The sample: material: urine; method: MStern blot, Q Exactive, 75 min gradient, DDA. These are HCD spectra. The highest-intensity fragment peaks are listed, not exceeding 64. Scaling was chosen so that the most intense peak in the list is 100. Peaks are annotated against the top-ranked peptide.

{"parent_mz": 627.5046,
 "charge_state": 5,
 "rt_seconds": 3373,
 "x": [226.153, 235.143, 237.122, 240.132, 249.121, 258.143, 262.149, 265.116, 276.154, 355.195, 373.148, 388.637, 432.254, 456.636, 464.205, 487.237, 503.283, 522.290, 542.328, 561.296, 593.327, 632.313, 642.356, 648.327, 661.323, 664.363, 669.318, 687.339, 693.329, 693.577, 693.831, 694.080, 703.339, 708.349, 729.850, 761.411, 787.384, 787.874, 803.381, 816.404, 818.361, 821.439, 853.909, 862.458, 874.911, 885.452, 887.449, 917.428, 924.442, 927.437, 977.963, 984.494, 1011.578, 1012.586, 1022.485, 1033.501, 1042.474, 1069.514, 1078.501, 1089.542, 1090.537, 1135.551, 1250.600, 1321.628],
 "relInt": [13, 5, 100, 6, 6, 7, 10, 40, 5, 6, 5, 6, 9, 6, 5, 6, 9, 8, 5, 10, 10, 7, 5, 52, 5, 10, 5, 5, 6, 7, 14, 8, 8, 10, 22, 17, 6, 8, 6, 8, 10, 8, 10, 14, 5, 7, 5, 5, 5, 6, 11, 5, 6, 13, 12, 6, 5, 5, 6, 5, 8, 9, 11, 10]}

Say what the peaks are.
432.25 [y3], 561.30 [y4], 648.33 [y5], 761.41 [y6], 862.46 [y7], 1022.49 [y8], 1250.60 [y10], 1321.63 [y11], 661.32 [y11^2], 729.85 [y12^2], 803.38 [y13^2], 853.91 [y14^2], 927.44 [y15^2], 977.96 [y16^2], 1042.47 [y17^2], 265.12 [b2], 1033.50 [b9-NH3], 237.12 [a2], 226.15 [PK internal], 240.13 [KE-H2O internal], 249.12 [TF internal], 258.14 [KE internal], 355.20 [PKE internal], 687.34 [PKEFNA internal]

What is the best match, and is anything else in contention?
TYVPKEFNAETFTFHADIC[+57.0215]TLSEKER, probability 99%

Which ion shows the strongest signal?
m/z 237.122 is a2: the first 2 residues (TY), charge 1+, minus CO.

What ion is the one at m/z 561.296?
The identity of the m/z 561.296 peak is y4: the last 4 residues (EKER), charge 1+.

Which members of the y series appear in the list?
y3, y4, y5, y6, y7, y8, y10, y11, y12, y13, y14, y15, y16 and y17.